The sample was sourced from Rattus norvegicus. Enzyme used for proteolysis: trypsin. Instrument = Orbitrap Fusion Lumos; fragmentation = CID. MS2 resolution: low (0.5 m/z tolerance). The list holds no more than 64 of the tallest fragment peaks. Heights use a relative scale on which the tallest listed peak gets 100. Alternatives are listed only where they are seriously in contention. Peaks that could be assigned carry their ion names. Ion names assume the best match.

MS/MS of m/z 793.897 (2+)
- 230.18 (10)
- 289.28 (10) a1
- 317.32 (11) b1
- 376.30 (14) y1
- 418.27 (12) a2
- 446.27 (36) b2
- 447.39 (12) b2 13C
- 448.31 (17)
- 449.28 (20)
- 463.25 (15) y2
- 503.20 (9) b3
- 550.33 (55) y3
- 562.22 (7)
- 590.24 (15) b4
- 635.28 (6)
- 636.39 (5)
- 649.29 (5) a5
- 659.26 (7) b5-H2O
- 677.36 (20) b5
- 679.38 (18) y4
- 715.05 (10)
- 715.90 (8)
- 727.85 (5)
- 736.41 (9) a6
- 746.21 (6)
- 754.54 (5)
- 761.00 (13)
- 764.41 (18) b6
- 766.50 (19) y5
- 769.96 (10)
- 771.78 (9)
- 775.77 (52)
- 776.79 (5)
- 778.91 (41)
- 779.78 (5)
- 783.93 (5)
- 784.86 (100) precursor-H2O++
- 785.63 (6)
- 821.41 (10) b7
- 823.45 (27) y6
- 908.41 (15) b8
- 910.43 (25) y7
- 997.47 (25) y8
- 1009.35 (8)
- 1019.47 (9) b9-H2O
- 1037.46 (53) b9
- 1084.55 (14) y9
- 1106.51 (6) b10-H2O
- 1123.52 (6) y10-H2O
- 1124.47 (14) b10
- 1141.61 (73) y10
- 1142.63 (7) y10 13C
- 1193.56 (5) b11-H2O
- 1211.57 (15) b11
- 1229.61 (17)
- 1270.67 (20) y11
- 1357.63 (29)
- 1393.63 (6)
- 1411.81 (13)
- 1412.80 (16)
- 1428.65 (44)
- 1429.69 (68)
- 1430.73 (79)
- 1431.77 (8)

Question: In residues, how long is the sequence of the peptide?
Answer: Residue count: 12.

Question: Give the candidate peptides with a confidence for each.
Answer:
- [TMT6plex]-SEGSSSGSESSK[TMT6plex], 0.99